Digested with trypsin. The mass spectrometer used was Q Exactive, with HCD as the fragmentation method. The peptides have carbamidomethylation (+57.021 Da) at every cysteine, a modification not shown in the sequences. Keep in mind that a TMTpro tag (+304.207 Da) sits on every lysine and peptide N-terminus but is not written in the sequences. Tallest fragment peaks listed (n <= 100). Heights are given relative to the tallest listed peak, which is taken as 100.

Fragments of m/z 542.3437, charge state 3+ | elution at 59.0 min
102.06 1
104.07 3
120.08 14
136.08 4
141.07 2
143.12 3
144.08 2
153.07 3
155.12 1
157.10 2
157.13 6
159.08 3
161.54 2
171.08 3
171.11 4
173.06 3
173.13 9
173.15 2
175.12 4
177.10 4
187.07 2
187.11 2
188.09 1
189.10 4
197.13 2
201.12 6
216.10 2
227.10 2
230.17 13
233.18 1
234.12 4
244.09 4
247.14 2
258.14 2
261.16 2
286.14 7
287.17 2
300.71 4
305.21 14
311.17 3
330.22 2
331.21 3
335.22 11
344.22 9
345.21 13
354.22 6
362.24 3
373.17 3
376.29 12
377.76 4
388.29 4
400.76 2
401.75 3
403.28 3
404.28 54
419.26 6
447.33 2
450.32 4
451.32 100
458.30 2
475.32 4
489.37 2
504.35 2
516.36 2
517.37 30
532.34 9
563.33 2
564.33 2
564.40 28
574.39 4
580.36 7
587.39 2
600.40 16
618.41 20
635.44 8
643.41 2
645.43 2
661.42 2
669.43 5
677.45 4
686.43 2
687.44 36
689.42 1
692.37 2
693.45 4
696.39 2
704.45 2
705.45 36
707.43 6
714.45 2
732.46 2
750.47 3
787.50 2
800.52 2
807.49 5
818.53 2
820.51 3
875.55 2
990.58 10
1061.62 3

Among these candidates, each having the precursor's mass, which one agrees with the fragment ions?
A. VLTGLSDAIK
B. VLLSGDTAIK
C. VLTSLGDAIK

Answer: C

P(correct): 99%
Marked peaks:
internal LG-CO: 143.12
internal DA-CO: 159.08
internal LG: 171.11
internal GD: 173.06
internal SL-CO: 173.13
internal DA: 187.07
internal SL: 201.12
internal GDA: 244.09
internal SLG: 258.14
internal LGD: 286.14
whole tag: 305.21
internal SLGD: 373.17
a1: 376.29
b1: 404.28
y1: 451.32
a2: 489.37
b2: 517.37
y2: 564.40
b3-H2O: 600.40
b3: 618.41
y3: 635.44
a4: 677.45
b4-H2O: 687.44
b4: 705.45
y4-H2O: 732.46
y4: 750.47
b5-H2O: 800.52
y5: 807.49
b5: 818.53
b6: 875.55
b7: 990.58
b8: 1061.62